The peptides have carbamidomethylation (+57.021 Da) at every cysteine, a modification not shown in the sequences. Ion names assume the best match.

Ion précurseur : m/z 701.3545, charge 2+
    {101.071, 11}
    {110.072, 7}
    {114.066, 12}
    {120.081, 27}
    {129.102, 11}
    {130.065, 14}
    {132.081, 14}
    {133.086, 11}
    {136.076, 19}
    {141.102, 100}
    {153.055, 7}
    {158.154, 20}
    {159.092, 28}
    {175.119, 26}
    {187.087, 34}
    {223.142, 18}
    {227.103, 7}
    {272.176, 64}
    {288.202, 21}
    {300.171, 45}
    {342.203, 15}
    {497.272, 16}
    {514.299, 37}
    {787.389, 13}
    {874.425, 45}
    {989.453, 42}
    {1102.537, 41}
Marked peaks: [(272.176, "a_2"), (874.425, "y_8"), (300.171, "b_2"), (989.453, "y_9"), (1102.537, "y_10"), (514.299, "y_4"), (159.092, "Imm-W"), (175.119, "y_1"), (288.202, "y_2"), (497.272, "y_4-NH3"), (787.389, "y_7"), (227.103, "internal EP")]
Peptide matches:
  LWLDSGSEPELR | 0.99
Modifications: none | Formula: C62H96N16O21 | Theoretical neutral mass: 1400.6936 Da | Mass error: +0.6 ppm | Bond coverage: 7 of 11 | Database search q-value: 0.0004 | From protein: Alpha-1B-glycoprotein (A1bg, Q9EPH1) | Neutral mass: 1400.694 Da

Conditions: The biological material was derived from Rattus norvegicus. The sample: method: nanoLC-MS/MS, data-dependent acquisition, label-free. Enzyme: trypsin.